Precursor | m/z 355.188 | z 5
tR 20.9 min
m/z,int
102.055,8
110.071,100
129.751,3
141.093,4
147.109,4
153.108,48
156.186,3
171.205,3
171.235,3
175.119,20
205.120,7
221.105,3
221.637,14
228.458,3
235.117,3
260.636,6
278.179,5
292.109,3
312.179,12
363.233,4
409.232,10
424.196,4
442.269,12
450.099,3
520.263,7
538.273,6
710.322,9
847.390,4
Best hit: [iTRAQ8plex]-HLLGAEHGDEPHR
Confidence: 0.99
Modified residues: an iTRAQ 8-plex tag on the N-terminus
Chemical formula: C69[13C]7H118N25[15N]O23
Bonds covered: 9 of 12
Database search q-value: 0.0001
Order taken from the database: L3-G4, A5-E6, G8-D9
Peak annotations:
102.055,E immonium
110.071,H immonium
175.119,y1
205.120,y3 2+
221.637,b1 2+
235.117,int PH
260.636,y4-H2O 2+
278.179,b2 2+
312.179,y2
363.233,b4 2+
409.232,y3
424.196,y7 2+
442.269,b1
520.263,y4-H2O
538.273,y4
710.322,y6
847.390,y7

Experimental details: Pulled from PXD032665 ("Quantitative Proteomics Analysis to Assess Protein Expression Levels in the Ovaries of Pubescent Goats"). The sample material stems from Capra hircus. The digesting enzyme was trypsin. Run on Q Exactive HF.